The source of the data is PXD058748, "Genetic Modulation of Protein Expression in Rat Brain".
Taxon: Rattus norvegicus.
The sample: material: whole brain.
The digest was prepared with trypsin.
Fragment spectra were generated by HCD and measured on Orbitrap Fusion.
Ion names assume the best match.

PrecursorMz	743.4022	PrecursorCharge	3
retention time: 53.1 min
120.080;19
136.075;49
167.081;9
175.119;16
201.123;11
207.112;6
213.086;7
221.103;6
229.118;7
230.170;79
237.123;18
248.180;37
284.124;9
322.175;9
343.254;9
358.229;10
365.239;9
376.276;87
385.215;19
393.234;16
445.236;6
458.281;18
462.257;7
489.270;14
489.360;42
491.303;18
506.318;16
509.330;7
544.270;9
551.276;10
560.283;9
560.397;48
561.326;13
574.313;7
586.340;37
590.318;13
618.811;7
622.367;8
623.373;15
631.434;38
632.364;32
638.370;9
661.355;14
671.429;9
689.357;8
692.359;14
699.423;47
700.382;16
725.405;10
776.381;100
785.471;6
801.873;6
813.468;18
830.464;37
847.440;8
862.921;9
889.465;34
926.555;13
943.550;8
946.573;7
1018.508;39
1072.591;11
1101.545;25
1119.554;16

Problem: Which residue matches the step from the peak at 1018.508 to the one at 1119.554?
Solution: Delta = 101.046; match: threonine (T) (residue mass 101.048).

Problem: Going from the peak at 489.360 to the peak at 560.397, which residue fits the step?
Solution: Gap 71.037: alanine (A), residue mass 71.037.

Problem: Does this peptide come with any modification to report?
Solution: Yes. The peptide carries the following: a TMT 6/10/11-plex tag on the N-terminus and a TMT 6/10/11-plex tag on K16.

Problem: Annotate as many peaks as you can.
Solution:
136.075 immonium Y
201.123 DL-CO internal
229.118 DL internal
230.170 whole tag
358.229 b1
376.276 y1
489.270 b2
489.360 y2
560.397 y3
590.318 b3
631.434 y4
661.355 b4
776.381 b5
889.465 b6
946.573 y7
1018.508 b7
1101.545 b8-H2O
1119.554 b8

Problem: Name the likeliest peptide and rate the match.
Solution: [+229.1629]-QMTADLETYSDLAALK[+229.1629] [99%]

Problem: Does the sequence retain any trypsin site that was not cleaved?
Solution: It has none.

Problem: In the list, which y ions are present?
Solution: y1, y2, y3, y4 and y7.